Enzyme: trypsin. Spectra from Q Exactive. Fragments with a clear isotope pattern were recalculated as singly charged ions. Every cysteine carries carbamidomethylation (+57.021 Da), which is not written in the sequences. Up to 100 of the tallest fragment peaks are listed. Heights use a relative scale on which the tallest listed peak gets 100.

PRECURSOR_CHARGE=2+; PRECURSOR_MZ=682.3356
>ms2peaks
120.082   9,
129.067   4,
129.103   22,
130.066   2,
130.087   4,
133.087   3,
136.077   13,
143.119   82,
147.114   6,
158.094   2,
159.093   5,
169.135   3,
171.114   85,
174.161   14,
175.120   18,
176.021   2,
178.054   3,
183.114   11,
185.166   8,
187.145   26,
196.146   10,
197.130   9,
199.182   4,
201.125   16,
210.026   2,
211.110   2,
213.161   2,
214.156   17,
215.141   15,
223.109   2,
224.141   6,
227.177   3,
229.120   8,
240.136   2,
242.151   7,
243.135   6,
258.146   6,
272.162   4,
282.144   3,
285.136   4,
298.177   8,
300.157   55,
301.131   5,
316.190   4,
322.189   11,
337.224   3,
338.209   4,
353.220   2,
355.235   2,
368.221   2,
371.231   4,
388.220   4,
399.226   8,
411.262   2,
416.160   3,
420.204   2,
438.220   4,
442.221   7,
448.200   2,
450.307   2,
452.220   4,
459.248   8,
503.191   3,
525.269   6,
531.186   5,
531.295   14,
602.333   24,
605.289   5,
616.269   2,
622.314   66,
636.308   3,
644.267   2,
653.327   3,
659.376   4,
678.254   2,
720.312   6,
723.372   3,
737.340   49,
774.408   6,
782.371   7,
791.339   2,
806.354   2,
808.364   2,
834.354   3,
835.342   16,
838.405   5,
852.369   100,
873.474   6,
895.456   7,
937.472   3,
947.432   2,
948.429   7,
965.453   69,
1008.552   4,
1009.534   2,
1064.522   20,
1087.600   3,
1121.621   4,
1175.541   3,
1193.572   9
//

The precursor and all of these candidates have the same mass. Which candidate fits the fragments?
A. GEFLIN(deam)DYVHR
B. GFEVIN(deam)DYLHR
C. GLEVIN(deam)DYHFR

Final answer: C, GLEVIN(deam)DYHFR. Matched b and y fragment ions: 1 for A, 1 for B and 12 for C.

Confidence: high, 99%
Peak assignments: [(175.12, "y1"), (322.19, "y2"), (459.25, "y3"), (622.31, "y4"), (737.34, "y5"), (852.37, "y6"), (965.45, "y7"), (1064.52, "y8"), (1193.57, "y9"), (171.11, "b2"), (300.16, "b3"), (399.23, "b4"), (158.09, "y1-NH3"), (442.22, "y3-NH3"), (605.29, "y4-NH3"), (720.31, "y5-NH3"), (834.35, "y6-H2O"), (835.34, "y6-NH3"), (948.43, "y7-NH3"), (282.14, "b3-H2O"), (143.12, "a2"), (272.16, "a3"), (371.23, "a4"), (185.17, "int. VI-CO"), (201.13, "int. EV-CO"), (211.11, "int. EV-H2O"), (213.16, "int. VI"), (215.14, "int. LE-CO"), (229.12, "int. EV"), (243.14, "int. LE"), (285.14, "int. HF"), (301.13, "int. YH"), (416.16, "int. DYH"), (448.20, "int. YHF"), (531.19, "int. N(deam)DYH"), (120.08, "F immonium"), (136.08, "Y immonium")]